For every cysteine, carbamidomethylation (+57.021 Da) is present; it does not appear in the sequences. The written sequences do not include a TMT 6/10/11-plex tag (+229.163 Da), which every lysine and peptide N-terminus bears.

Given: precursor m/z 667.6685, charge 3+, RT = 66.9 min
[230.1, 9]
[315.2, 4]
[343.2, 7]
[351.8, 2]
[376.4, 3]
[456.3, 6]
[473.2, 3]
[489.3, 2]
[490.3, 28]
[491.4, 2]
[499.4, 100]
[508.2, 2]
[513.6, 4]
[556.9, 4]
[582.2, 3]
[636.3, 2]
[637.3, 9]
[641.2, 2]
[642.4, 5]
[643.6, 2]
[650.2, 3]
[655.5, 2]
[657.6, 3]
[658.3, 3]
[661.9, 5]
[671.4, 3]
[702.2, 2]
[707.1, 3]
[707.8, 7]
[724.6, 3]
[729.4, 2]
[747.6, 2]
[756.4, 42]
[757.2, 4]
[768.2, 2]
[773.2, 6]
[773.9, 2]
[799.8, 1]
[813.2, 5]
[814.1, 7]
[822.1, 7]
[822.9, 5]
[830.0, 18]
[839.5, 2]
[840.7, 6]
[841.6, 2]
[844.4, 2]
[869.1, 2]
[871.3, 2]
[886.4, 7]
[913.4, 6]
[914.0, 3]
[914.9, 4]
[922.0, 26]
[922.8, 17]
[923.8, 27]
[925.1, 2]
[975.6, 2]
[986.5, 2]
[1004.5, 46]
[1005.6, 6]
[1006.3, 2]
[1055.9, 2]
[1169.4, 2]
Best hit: IIWSCDWSPDNK and a sodium ion in place of a proton (+21.982 Da), position not fixed by the fragments [90%]
Neutral mass: 1999.984 Da
Peak annotations: 315.2 = a1 | 343.2 = b1 | 351.8 = y4^2 | 376.4 = y1 | 456.3 = b2 | 473.2 = y2-17 | 490.3 = y2 | 491.4 = y2 13C | 556.9 = y7^2 | 642.4 = b3 | 756.4 = b10^2 | 773.2 = y10^2 | 830.0 = y11^2 | 975.6 = y6

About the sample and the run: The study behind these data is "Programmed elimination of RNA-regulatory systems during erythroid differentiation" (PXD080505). Organisms in this study: Homo sapiens and Mus musculus. Conditions of this sample: material: sorted blood reticulocytes; method: TMT multiplexed, SPS-MS3 with FAIMS; fraction: BPRP fraction 02. Proteolytic enzyme: trypsin. Dissociation method: CID. Fragment tolerance: 0.5 m/z.